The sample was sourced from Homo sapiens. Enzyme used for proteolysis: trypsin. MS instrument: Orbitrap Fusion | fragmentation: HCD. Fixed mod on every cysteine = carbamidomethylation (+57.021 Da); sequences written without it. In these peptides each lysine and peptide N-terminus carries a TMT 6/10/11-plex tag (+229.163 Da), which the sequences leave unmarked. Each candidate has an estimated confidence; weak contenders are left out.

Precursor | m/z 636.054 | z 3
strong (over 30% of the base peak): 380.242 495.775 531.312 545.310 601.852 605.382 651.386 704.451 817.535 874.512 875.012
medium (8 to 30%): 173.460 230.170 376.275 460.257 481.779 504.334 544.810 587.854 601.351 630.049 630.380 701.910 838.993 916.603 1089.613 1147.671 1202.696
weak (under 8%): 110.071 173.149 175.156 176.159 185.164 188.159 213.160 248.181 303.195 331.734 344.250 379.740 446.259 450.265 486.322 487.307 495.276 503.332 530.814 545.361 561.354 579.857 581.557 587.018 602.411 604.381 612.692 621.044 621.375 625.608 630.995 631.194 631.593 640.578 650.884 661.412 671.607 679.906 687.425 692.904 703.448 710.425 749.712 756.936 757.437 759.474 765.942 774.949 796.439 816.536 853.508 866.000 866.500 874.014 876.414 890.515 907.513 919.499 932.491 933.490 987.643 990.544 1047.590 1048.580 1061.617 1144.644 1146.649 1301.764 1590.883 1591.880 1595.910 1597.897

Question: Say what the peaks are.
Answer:
| m/z | ion |
|---|---|
| 376.275 | y1 +K |
| 504.334 | y2 +Q |
| 605.382 | y3 +T |
| 303.195 | y3++ |
| 704.451 | y4 +V |
| 817.535 | y5 +I |
| 916.603 | y6 +V |
| 987.643 | y7 +A |
| 1147.671 | y8 +C |
| 759.474 | b3 +GKD |
| 380.242 | b3++ |
| 919.499 | b4 +C |
| 460.257 | b4++ |
| 990.544 | b5 +A |
| 495.775 | b5++ |
| 1089.613 | b6 +V |
| 545.310 | b6++ |
| 1202.696 | b7 +I |
| 601.852 | b7++ |
| 1301.764 | b8 +V |
| 651.386 | b8++ |
| 701.910 | b9++ +T |
| 765.942 | b10++ +Q |
| 486.322 | y2-H2O |
| 487.307 | y2-NH3 |
| 687.425 | y4-NH3 |
| 692.904 | b9-H2O++ |
| 756.936 | b10-H2O++ |
| 1061.617 | a6 |
| 630.049 | parent-H2O+++ |
| 630.380 | parent-NH3+++ |
| 185.164 | internal VI-CO |
| 213.160 | internal VI |
| 230.170 | tag ion |
| 757.437 | b10-H2O++ iso1 |

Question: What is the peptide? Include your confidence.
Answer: GKDCAVIVTQK [99%]

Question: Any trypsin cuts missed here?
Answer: Missed cleavage count: 1; located after K2.

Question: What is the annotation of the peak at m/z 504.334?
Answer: Ion y2 is the peak at m/z 504.334: the last 2 residues (QK), charge 1+.